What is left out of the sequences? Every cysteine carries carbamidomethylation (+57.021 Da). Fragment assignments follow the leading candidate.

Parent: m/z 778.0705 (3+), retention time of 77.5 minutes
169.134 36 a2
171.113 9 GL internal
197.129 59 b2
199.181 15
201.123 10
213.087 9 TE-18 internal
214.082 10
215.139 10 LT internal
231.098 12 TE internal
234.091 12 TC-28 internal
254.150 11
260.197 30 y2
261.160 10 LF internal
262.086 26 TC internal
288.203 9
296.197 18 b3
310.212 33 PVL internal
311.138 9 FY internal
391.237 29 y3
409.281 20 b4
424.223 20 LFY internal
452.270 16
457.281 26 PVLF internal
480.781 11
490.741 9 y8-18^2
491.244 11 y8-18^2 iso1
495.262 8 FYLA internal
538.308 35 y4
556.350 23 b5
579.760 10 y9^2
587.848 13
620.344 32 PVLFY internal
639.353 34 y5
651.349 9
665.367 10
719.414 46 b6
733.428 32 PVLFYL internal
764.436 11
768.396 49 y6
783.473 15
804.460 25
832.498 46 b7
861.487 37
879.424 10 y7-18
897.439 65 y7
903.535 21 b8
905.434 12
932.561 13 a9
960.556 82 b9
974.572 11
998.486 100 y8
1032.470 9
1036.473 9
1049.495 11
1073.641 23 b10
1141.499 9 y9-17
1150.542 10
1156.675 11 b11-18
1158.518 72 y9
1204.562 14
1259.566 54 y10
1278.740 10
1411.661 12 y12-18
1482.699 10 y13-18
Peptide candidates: {"VPVLFYLAGLTCTEETFMIK": "secure, 98%"}
Modified residues: only the fixed ones
Monoisotopic mass: 2331.1895 Da
Backbone bonds with an ion: 17 of 19
From protein: S-formylglutathione hydrolase (fghA, Q0K1Y9)
Species: Cupriavidus necator
Measured neutral mass: 2331.190 Da
Stretches of unproven order: V1-P2, I19-K20

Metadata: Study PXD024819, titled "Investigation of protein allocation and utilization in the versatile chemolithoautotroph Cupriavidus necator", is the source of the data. Organism of origin: Cupriavidus necator H16. Experimental condition: strain: H16 (DSM 428); genome: GCA_000009285.2; material: whole cells; setting: chemostat steady state; medium: minimal medium, ammonium limitation (fructose carbon source); dilution rate: 0.25 per hour. Proteins were cut into peptides with trypsin. Fragmentation: HCD; instrument: Q Exactive HF.